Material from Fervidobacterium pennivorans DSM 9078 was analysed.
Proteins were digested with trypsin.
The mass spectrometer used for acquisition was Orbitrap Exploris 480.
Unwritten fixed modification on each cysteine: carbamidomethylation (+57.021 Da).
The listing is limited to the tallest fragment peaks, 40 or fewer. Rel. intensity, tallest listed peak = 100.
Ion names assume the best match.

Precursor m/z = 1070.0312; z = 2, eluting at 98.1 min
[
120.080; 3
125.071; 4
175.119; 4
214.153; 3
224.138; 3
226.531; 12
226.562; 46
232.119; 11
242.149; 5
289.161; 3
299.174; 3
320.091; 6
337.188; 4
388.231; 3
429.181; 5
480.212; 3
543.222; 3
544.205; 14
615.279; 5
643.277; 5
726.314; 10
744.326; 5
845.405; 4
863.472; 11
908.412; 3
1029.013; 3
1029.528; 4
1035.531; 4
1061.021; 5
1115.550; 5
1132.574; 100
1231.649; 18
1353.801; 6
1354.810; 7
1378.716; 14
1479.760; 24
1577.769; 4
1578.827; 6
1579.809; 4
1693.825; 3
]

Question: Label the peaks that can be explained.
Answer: 120.08 (imm F) | 175.12 (y1) | 214.15 (a2) | 224.14 (b2-18) | 242.15 (b2) | 289.16 (y2) | 299.17 (b3) | 320.09 (internal GM[Oxidation]D) | 388.23 (y3) | 429.18 (b4-17) | 543.22 (b5-18) | 544.21 (b5-17) | 643.28 (b6-17) | 744.33 (b7-17) | 863.47 (y7) | 908.41 (b8) | 1035.53 (y9) | 1061.02 (parent-18(2+)) | 1115.55 (y10-17) | 1132.57 (y10) | 1231.65 (y11) | 1378.72 (y12) | 1479.76 (y13) | 1578.83 (y14) | 1693.83 (y15)

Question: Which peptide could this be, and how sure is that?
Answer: QLGM[Oxidation]DVTFVPGDFNTLVNR
Conf.: confident
Next best: nothing close